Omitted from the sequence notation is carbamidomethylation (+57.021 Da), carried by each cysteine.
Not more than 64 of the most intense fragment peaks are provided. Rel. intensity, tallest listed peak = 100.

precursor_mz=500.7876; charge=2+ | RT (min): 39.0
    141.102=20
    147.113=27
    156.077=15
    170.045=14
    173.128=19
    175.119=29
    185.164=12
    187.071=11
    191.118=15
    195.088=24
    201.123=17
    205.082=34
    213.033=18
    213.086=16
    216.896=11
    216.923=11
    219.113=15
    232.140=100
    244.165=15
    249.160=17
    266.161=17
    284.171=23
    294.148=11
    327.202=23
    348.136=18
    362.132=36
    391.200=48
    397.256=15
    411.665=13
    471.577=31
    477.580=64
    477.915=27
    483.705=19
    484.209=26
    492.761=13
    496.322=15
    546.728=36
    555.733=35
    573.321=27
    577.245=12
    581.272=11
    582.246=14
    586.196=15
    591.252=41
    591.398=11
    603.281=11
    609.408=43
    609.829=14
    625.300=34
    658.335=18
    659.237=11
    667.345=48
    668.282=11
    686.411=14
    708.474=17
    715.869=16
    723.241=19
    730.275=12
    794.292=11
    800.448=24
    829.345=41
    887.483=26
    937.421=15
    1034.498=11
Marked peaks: 147.113: y(1) +K, 244.165: y(2) +P, 573.321: y(5) +VET, 686.411: y(6) +L, 800.448: y(7) +N, 887.483: y(8) +S, 201.123: b(2) +LS, 327.202: y(3)-H2O, 173.128: a(2)
Interpretation: LSNLVETPK
Estimated confidence: probable, 90%
Runners-up: none close
Mods: none
Molecular formula: C44H77N11O15
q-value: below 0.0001

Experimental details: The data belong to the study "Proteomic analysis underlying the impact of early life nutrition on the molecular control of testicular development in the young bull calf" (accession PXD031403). Species sampled: Bos taurus. Peptides were generated by digestion with trypsin. Acquisition: HCD on Q Exactive.